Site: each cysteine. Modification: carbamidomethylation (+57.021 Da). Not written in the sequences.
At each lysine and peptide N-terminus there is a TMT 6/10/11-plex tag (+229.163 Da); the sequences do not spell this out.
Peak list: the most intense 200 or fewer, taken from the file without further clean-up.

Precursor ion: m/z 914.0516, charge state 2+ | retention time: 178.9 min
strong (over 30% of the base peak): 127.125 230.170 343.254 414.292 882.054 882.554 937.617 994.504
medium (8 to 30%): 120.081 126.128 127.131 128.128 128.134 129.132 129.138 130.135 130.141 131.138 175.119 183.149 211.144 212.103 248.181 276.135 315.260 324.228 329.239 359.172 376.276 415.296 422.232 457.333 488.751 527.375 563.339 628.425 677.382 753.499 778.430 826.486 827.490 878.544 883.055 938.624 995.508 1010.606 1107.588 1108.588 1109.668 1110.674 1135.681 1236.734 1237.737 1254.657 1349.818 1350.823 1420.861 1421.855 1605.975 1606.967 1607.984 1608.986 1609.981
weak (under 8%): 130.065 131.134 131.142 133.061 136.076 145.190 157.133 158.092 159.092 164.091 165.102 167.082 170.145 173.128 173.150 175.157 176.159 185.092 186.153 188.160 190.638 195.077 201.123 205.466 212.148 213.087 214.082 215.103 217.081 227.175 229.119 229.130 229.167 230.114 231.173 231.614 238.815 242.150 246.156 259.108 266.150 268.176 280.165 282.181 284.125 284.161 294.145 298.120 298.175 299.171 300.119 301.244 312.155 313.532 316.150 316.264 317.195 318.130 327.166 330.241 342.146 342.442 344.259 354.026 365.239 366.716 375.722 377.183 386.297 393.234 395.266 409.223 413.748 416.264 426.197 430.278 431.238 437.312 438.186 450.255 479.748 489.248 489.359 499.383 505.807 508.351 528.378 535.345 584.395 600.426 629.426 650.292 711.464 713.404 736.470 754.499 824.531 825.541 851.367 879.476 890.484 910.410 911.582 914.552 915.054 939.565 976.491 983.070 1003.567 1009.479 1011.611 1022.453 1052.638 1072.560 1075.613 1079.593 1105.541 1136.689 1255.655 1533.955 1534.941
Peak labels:
175.119  y1
246.156  y2
317.195  y3
430.278  y4
753.499  y7
824.531  y8
937.617  y9
1052.638  y10
343.254  b1
414.292  b2
527.375  b3
628.425  b4
890.484  b6
1003.567  b7
158.092  y1-NH3
229.130  y2-NH3
736.470  y7-NH3
1135.681  y11-CH4SO
1236.734  y12-CH4SO
1349.818  y13-CH4SO
1420.861  y14-CH4SO
711.464  b5-CH4SO
826.486  b6-CH4SO
939.565  b7-CH4SO
1010.606  b8-CH4SO
315.260  a1
386.297  a2
499.383  a3
600.426  a4
882.054  p-CH4SO++
282.181  int LAP
324.228  int PLL
395.266  int LAPL
437.312  int PLLL
508.351  int PLLLA
230.170  whole tag
126.128  tag reporter
127.125  tag reporter
127.131  tag reporter
128.128  tag reporter
128.134  tag reporter
129.132  tag reporter
129.138  tag reporter
130.135  tag reporter
130.141  tag reporter
131.134  tag reporter
131.138  tag reporter
131.142  tag reporter
231.173  whole tag isotope
316.264  a1 isotope
344.259  b1 isotope
415.296  b2 isotope
528.378  b3 isotope
629.426  b4 isotope
754.499  y7 isotope
827.490  b6-CH4SO isotope
882.554  p-CH4SO++ isotope
883.055  p-CH4SO++ 2nd isotope
938.624  y9 isotope
1011.611  b8-CH4SO isotope
1136.689  y11-CH4SO isotope
1237.737  y12-CH4SO isotope
1350.823  y13-CH4SO isotope
1421.855  y14-CH4SO isotope
Suggested sequence: LALTM(ox)DLAPLLLAAR, 99%
Formula: C80[13C]4H148N19[15N]O22S
Error: -0.9 ppm
Intensity explained: 54%
Organism: Homo sapiens
Neutral mass: 1826.089 Da
Residues the ladder does not order: P9-L11

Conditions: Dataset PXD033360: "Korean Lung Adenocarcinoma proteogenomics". Sample origin: Homo sapiens. Sample details: material: lung tissue; clinical group: never-smoker lung adenocarcinoma without EGFR or ALK alteration; extract: tryptic peptides, high-pH reversed-phase fraction, global proteome; fraction: 2. Cleaved with trypsin. Fragmentation: HCD; instrument: Q Exactive.